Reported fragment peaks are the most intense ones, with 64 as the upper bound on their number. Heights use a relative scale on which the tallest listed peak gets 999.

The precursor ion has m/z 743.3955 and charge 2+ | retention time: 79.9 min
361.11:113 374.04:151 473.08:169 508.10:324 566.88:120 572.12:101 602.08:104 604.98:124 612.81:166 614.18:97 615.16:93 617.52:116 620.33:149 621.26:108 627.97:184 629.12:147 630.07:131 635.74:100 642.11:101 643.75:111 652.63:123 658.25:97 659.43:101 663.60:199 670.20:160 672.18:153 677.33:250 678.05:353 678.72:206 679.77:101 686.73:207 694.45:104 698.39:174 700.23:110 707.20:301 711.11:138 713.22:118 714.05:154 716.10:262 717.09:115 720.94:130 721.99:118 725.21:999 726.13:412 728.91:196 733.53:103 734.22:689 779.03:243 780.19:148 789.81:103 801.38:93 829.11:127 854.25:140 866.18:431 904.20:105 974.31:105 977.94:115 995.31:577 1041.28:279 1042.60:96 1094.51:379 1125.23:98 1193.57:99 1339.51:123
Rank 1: EYVVESTGLFLTK
Reliability: 0.99
Molecular formula: C69H108N14O22
Backbone bonds with an ion: 10 of 12
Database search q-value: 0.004
Measured neutral mass: 1484.776 Da
Residues whose order the peaks leave open: G8-L9, L11-T12
What each peak is: 734.22 [precursor-H2O++], 995.31 [y(9)], 866.18 [y(8)], 1094.51 [y(10)], 678.05 [y(6)], 508.10 [y(4)], 707.20 [b(6)], 678.72 [y(12)++], 473.08 [b(4)-H2O], 374.04 [b(3)-H2O], 1339.51 [b(12)], 361.11 [y(3)], 602.08 [b(5)-H2O], 1193.57 [y(11)], 1125.23 [b(10)]

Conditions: Protease: trypsin. Note that the data were acquired on Orbitrap Fusion Lumos with CID fragmentation. Expect fragment mass errors of up to 0.5 m/z.